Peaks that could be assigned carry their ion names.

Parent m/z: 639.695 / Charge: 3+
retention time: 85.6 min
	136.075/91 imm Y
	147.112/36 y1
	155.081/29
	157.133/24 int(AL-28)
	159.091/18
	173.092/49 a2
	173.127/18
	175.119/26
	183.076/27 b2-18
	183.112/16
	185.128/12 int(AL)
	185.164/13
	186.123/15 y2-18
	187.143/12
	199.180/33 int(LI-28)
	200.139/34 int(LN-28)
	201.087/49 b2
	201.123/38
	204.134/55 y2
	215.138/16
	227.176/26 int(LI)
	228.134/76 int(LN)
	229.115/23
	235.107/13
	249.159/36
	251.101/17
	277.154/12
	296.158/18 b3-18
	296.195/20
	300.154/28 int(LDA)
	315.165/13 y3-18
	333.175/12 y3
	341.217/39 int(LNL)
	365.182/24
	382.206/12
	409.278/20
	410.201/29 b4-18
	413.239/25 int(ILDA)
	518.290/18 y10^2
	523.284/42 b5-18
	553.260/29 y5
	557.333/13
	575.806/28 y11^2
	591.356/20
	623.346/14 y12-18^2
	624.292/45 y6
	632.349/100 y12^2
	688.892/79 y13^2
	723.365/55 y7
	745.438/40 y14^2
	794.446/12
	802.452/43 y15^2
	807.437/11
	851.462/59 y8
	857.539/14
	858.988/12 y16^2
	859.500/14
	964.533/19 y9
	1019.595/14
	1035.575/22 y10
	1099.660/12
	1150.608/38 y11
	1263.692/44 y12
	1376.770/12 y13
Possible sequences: {"EALNLILDAIKVAGYEGK": "99%"}
Chemical formula: C87H145N21O27
Calculated monoisotopic mass: 1916.0619 Da
Share of listed intensity explained: 75%
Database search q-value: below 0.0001
Observed mass: 1916.063 Da
Order not fixed by the main ion series: E1-A2, G14-Y15

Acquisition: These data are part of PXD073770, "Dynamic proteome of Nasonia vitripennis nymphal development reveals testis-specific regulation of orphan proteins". The sample was sourced from Nasonia vitripennis. Digest: trypsin. Tandem mass spectra were obtained on Q Exactive HF.